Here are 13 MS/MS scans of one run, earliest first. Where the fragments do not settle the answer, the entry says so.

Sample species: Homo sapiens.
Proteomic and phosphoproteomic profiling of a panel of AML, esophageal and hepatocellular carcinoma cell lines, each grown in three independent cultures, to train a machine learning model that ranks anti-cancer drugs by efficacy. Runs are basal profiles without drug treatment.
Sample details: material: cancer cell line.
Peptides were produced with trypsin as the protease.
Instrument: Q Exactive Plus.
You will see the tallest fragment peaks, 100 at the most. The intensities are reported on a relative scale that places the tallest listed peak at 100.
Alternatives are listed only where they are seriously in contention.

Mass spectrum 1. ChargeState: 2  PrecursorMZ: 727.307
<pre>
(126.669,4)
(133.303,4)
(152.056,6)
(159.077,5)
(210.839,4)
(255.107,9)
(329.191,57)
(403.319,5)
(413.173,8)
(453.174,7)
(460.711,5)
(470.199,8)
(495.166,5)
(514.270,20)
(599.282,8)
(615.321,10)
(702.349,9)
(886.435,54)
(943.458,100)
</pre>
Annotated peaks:
- b2, 159.077
- y3, 329.191
- b5-H3PO4, 413.173
- b6-H3PO4, 470.199
- y5, 514.270
- y13-H3PO4++, 599.282
- y6, 615.321
- y7, 702.349
- y9, 886.435
- y10, 943.458
Candidate sequences: {"TGS[Phospho]GQGPSSTGQPGR": 0.90, "T[Phospho]GSGQGPSSTGQPGR": 0.05}
Calculated mass: 1452.5995 Da
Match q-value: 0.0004
Organism: Homo sapiens

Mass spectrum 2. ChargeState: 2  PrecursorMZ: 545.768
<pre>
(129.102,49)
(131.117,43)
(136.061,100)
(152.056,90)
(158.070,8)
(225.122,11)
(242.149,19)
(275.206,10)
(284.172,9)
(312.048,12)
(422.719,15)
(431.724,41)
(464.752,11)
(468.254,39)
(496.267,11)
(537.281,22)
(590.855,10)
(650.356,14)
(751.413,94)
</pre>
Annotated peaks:
- y1-H2O, 129.102
- b2-NH3, 225.122
- b2, 242.149
- y2, 284.172
- y4, 468.254
- y5-H3PO4, 537.281
- y6-H3PO4, 650.356
- y7-H3PO4, 751.413
Candidate sequences: {"LQTLS[Phospho]PSHK": 0.98}
Calculated mass: 1089.5220 Da
Organism: Homo sapiens

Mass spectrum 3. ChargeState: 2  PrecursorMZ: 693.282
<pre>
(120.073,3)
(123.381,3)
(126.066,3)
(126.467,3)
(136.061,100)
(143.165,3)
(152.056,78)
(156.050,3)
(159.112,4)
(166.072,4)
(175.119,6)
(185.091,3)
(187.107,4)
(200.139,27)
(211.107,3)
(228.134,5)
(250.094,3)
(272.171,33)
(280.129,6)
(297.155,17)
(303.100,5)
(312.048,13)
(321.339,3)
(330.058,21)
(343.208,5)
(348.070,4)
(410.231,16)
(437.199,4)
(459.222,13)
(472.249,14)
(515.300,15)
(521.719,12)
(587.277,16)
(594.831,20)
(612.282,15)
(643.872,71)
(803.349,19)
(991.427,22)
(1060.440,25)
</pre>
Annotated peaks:
- y1, 175.119
- a2, 200.139
- b2-NH3, 211.107
- b2, 228.134
- y2, 272.171
- b3-H3PO4, 297.155
- y3, 343.208
- y4, 472.249
- y5, 587.277
- y7, 803.349
- y9, 991.427
Candidate sequences: {"NLS[Phospho]STTDDEAPR": 0.98}
Calculated mass: 1384.5508 Da
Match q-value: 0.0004
Organism: Homo sapiens

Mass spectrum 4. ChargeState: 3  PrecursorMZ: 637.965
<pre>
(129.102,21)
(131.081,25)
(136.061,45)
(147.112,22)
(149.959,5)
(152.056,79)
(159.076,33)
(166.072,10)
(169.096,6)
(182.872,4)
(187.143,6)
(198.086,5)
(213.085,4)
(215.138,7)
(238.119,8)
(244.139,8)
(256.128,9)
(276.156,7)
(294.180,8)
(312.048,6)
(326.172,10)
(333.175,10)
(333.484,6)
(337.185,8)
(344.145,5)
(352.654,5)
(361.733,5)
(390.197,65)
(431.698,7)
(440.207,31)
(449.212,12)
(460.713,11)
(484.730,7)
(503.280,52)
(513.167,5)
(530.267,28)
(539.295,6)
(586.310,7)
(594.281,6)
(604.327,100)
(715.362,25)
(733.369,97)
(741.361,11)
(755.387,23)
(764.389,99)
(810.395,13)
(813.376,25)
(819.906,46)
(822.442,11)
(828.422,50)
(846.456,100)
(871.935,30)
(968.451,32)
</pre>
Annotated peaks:
- y1-H2O, 129.102
- a2, 131.081
- y1, 147.112
- b2, 159.076
- internal TL-CO, 187.143
- internal TL, 215.138
- internal SR, 244.139
- y2, 276.156
- y3, 333.175
- y4, 390.197
- b9-H3PO4++, 449.212
- b10-H3PO4++, 484.730
- y5, 503.280
- b5, 530.267
- y6, 604.327
- y7-H2O, 715.362
- y7, 733.369
- b7, 741.361
- y15-H3PO4++, 764.389
- y15++, 813.376
- y16-H3PO4++, 828.422
- y8, 846.456
- y17-H3PO4++, 871.935
- b10-H3PO4, 968.451
Candidate sequences: {"ASQSRPNS[Phospho]SALETLGGEK": 0.70, "ASQSRPNSS[Phospho]ALETLGGEK": 0.30}
Organism: Homo sapiens

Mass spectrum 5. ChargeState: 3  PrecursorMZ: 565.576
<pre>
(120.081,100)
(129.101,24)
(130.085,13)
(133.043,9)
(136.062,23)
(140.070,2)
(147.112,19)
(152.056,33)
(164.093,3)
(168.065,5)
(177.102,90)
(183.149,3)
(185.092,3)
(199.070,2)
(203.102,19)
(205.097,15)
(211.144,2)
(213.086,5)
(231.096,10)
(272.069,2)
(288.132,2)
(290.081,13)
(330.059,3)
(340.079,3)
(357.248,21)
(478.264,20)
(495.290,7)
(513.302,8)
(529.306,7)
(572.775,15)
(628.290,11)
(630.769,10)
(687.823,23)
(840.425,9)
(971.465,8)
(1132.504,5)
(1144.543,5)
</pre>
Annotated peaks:
- immonium F, 120.081
- y1-H2O, 129.101
- y1-NH3, 130.085
- immonium C(cam), 133.043
- y1, 147.112
- a2, 177.102
- internal PL-CO, 183.149
- internal TE-CO, 203.102
- b2, 205.097
- internal PL, 211.144
- internal TE-H2O, 213.086
- internal TE, 231.096
- internal EC[Carbamidomethyl]-H2O, 272.069
- b3-H2O, 288.132
- internal EC[Carbamidomethyl], 290.081
- y3, 357.248
- y5-H3PO4, 513.302
- y10++, 630.769
- y7, 840.425
- y8, 971.465
Candidate sequences: {"GFTEC[Carbamidomethyl]EMTKSS[Phospho]PLK": 0.75, "GFTEC[Carbamidomethyl]EMTKS[Phospho]SPLK": 0.20}
Organism: Homo sapiens

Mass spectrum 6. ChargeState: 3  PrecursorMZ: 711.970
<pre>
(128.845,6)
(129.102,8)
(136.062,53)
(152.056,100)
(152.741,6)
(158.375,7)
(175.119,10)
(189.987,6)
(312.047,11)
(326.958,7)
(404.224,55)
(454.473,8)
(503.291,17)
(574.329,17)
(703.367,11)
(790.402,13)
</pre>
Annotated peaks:
- y1, 175.119
- y4, 404.224
- y5, 503.291
- y6, 574.329
- y7, 703.367
- y8, 790.402
Candidate sequences: {"LGASEAAAFDS[Phospho]DESEAVGATR": 0.45, "LGAS[Phospho]EAAAFDSDESEAVGATR": 0.45}
Organism: Homo sapiens

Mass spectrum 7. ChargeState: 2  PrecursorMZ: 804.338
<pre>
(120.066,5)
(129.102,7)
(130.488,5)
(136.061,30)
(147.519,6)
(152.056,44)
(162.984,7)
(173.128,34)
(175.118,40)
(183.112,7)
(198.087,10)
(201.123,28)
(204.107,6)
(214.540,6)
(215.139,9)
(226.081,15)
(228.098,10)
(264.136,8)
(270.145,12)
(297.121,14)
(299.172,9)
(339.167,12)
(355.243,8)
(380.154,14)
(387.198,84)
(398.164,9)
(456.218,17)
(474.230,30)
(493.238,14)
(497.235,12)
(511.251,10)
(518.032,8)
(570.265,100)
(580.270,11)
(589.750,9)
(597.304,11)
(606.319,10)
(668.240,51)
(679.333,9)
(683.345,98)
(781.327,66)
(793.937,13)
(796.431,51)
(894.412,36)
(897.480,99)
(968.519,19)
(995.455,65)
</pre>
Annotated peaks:
- a2, 173.128
- y1, 175.118
- b2-H2O, 183.112
- b2, 201.123
- internal TL, 215.139
- b3-H3PO4, 270.145
- y3, 387.198
- y4-H3PO4, 456.218
- y5-H3PO4, 570.265
- y5, 668.240
- y6-H3PO4, 683.345
- y6, 781.327
- y7-H3PO4, 796.431
- y7, 894.412
- y8-H3PO4, 897.480
- y9-H3PO4, 968.519
- y8, 995.455
Candidate sequences: {"LSS[Phospho]SSATLLNS[Phospho]PDR": 0.50, "LSSS[Phospho]SATLLNS[Phospho]PDR": 0.30, "LSSSS[Phospho]ATLLNS[Phospho]PDR": 0.15}
Organism: Homo sapiens

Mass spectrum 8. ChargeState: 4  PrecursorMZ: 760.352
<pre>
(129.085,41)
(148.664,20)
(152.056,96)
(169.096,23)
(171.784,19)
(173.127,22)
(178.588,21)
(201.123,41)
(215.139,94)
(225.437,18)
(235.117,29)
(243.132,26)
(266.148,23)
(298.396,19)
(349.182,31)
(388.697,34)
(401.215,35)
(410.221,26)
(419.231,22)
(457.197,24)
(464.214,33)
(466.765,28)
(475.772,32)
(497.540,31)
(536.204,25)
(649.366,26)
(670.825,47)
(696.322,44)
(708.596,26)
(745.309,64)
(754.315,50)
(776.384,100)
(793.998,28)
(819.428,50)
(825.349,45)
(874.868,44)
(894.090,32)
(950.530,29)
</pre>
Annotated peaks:
- a2, 215.139
- b2, 243.132
- internal PPA, 266.148
- y3, 349.182
- y7++, 388.697
- b4-H2O, 419.231
- y4, 464.214
- y14-H3PO4++, 754.315
- y7, 776.384
- y16-H3PO4++, 825.349
- y17-H3PO4++, 874.868
Candidate sequences: {"ELPPAAAIGATSLVAAPHSSS[Phospho]SS[Phospho]PSKDSSR": 0.10, "ELPPAAAIGATSLVAAPHSS[Phospho]SSS[Phospho]PSKDSSR": 0.10, "ELPPAAAIGATSLVAAPHS[Phospho]SSSS[Phospho]PSKDSSR": 0.10, "ELPPAAAIGATSLVAAPHSSSS[Phospho]S[Phospho]PSKDSSR": 0.05}

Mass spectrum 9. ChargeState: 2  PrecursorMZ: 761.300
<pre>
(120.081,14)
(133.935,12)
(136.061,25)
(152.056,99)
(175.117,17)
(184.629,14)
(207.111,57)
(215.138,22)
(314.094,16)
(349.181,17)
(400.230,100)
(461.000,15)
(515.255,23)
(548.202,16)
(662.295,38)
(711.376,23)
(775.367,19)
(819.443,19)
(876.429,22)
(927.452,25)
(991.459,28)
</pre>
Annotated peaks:
- immonium F, 120.081
- y1, 175.117
- a2, 207.111
- internal TL, 215.138
- y4, 400.230
- y5, 515.255
- b5-H3PO4, 548.202
- y6, 662.295
- y7-CH4SO, 711.376
- y7, 775.367
- y8, 876.429
- y9-CH4SO, 927.452
- y9, 991.459
Candidate sequences: {"SFS[Phospho]EDTLM[Oxidation]DGPAR": 0.55, "S[Phospho]FSEDTLM[Oxidation]DGPAR": 0.40}
Organism: Homo sapiens

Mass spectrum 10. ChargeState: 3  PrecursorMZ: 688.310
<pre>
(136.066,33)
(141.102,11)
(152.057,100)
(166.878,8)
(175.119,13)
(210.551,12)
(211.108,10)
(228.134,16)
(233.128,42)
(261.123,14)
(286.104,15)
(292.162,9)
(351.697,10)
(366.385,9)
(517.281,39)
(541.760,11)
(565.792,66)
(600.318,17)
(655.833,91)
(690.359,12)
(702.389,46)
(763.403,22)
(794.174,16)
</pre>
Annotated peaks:
- y1, 175.119
- b2-NH3, 211.108
- b2, 228.134
- y6++, 351.697
- y9++, 517.281
- y11-H3PO4++, 600.318
- y6, 702.389
Candidate sequences: {"LNPYPT[Phospho]PS[Phospho]PPHPLYPGR": 0.70, "LNPY[Phospho]PTPS[Phospho]PPHPLYPGR": 0.15}
Organism: Homo sapiens

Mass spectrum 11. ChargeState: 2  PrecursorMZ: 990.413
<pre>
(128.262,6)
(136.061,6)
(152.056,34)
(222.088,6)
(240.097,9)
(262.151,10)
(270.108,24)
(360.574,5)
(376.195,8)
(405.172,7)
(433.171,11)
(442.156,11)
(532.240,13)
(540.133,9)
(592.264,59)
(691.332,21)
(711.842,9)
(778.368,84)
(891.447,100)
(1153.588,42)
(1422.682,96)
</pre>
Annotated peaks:
- y2, 262.151
- internal PGD, 270.108
- y3, 376.195
- internal PGDY, 433.171
- internal PGDYV, 532.240
- b5-H2O, 540.133
- y5, 592.264
- y6, 691.332
- y13++, 711.842
- y7, 778.368
- y8, 891.447
- y10, 1153.588
- y13, 1422.682
Candidate sequences: {"DSSTS[Phospho]PGDYVLSVSENSR": 0.50, "DSS[Phospho]TSPGDYVLSVSENSR": 0.20, "DS[Phospho]STSPGDYVLSVSENSR": 0.15, "DSST[Phospho]SPGDYVLSVSENSR": 0.05}
Organism: Homo sapiens

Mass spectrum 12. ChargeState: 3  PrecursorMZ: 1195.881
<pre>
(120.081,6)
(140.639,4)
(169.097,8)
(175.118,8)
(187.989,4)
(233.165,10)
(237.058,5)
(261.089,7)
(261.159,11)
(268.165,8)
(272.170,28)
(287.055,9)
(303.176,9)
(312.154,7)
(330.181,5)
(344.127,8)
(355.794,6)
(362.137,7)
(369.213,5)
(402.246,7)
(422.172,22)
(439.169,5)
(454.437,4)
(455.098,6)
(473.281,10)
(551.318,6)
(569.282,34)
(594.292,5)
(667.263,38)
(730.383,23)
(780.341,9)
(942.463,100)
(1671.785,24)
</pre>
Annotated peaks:
- y1, 175.118
- internal PAV, 268.165
- y2, 303.176
- internal PVD, 312.154
- internal PAVT, 369.213
- y3, 402.246
- y4, 473.281
- b6, 551.318
- y6, 730.383
- y8, 942.463
Candidate sequences: {"GPSPLVTMT[Phospho]PAVPAVTPVDEESSDGEPDQEAVQR": 0.20, "GPSPLVTMTPAVPAVTPVDEESS[Phospho]DGEPDQEAVQR": 0.10, "GPSPLVTMTPAVPAVT[Phospho]PVDEESSDGEPDQEAVQR": 0.10, "GPSPLVTMTPAVPAVTPVDEES[Phospho]SDGEPDQEAVQR": 0.05}

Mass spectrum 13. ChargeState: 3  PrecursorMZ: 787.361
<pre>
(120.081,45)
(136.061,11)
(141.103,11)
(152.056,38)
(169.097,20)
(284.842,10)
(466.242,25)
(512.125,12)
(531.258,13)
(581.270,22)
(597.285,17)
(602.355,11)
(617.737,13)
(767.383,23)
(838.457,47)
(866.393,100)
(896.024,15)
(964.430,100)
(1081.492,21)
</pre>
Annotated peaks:
- immonium F, 120.081
- internal PA-CO, 141.103
- internal PA, 169.097
- y4, 466.242
- internal PAFSQ, 531.258
- y5, 581.270
- b7-H3PO4, 767.383
- y8, 866.393
- b8, 964.430
- y10, 1081.492
Candidate sequences: {"[Gln->pyro-Glu]-QRPYS[Phospho]VAVPAFSQGLDDYGAR": 0.85}
Calculated mass: 2359.0634 Da
Organism: Homo sapiens